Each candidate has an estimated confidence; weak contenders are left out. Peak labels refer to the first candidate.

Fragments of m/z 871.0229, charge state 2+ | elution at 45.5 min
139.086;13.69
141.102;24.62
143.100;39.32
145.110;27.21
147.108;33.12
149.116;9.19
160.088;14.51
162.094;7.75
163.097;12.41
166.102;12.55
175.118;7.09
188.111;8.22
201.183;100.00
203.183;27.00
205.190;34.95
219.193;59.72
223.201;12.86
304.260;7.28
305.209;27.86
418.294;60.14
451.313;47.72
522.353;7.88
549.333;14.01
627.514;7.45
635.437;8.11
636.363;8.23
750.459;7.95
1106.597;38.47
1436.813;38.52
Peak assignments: 305.21 -> cleaved tag, 418.29 -> b1, 451.31 -> y1, 522.35 -> y2, 549.33 -> b2, 635.44 -> y3, 636.36 -> b3, 750.46 -> y4, 1106.60 -> b7
Peptide: (itraq8)-LMSLLEDLAK(itraq8) (firm, 99%)
Molecular formula: C64[13C]14H137N17[15N]2O22S
Share of listed intensity explained: 31%
Cleavages seen: 7 of 9
Organism: Acanthochromis polyacanthus
Precursor neutral mass: 1740.031 Da
Residues the ladder does not order: L4-E6

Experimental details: The biological material was derived from Acanthochromis polyacanthus. Protease for the digest: trypsin. Tandem mass spectra were obtained on Q Exactive HF.